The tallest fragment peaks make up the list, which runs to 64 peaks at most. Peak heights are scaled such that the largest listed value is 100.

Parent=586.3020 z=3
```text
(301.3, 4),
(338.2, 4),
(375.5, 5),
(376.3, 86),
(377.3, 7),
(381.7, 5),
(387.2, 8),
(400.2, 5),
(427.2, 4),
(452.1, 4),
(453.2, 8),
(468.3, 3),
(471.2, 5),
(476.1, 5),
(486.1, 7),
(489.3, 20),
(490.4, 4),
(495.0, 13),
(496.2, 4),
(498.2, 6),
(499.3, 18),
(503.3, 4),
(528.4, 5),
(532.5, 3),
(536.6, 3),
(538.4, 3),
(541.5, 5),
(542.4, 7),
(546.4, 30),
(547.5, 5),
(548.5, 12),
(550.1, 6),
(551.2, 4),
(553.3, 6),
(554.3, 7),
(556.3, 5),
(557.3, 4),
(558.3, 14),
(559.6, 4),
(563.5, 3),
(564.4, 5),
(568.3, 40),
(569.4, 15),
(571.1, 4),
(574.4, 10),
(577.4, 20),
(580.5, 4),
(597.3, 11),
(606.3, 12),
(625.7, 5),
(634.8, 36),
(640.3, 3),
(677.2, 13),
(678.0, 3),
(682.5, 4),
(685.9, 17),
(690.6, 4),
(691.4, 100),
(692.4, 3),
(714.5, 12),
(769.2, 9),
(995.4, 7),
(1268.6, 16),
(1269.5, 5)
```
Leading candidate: [+42.0106]-ASEGPREPESEGIK[+229.1629] [near certain]
Formula: C71[13C]4H122N19[15N]O28
Monoisotopic mass: 1755.8842 Da
Precursor mass error: -0.0 ppm
Matched intensity: 58%
Backbone bonds with an ion: 9 of 13
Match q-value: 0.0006
Protein match: Selenocysteine insertion sequence-binding protein 2 (SECISBP2, Q96T21)
Location: 2-15
Species: Homo sapiens
Annotated peaks:
- 338.2: y4^2
- 376.3: y1
- 377.3: y1 13C
- 387.2: b4
- 489.3: y2
- 490.4: y2 13C
- 495.0: y7^2
- 498.2: b9^2
- 528.4: y3-H2O
- 546.4: y3
- 547.5: y3 13C
- 597.3: b11-H2O^2
- 606.3: b11^2
- 634.8: b12^2
- 640.3: b6
- 685.9: y10^2
- 691.4: b13^2
- 714.5: y11^2
- 769.2: b7
- 995.4: b9
- 1268.6: b12
- 1269.5: b12 13C

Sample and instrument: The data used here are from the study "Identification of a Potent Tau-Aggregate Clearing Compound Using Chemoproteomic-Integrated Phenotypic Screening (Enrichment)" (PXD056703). Material from Homo sapiens was analysed. Recorded for this sample: strain: SH-SY5Y; material: cell lysate; extract: streptavidin enrichment of probe-labelled proteins. For digestion, trypsin was used. Fragmentation was carried out by CID, with Orbitrap Fusion Lumos as the instrument. Fragments were measured at unit resolution, so match them within 0.5 m/z.